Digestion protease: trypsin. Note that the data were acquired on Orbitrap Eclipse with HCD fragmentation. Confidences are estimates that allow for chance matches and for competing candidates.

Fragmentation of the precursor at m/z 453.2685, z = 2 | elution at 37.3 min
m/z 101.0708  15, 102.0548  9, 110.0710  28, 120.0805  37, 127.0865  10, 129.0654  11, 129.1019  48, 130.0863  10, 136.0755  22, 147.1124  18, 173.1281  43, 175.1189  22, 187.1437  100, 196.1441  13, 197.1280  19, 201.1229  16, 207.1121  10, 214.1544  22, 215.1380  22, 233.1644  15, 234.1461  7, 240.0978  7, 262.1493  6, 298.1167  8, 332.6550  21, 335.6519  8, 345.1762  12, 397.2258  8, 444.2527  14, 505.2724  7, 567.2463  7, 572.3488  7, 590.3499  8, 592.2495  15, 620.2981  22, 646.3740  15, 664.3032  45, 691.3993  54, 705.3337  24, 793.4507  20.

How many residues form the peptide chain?
A total of 9 residues.

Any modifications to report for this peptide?
No.

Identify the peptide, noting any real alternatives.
{"TITTAAISK": 0.99}

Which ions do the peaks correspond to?
y1-18 = 129.1019; y1-17 = 130.0863; y1 = 147.1124; a2 = 187.1437; b2-18 = 197.1280; y4-17^2+ = 201.1229; b2 = 215.1380; y2 = 234.1461; int. TTAA = 345.1762; y6-18 = 572.3488; y6 = 590.3499; y7 = 691.3993

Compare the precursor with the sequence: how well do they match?
The calculated m/z equals 453.2687; accordingly, the error equals -0.6 ppm.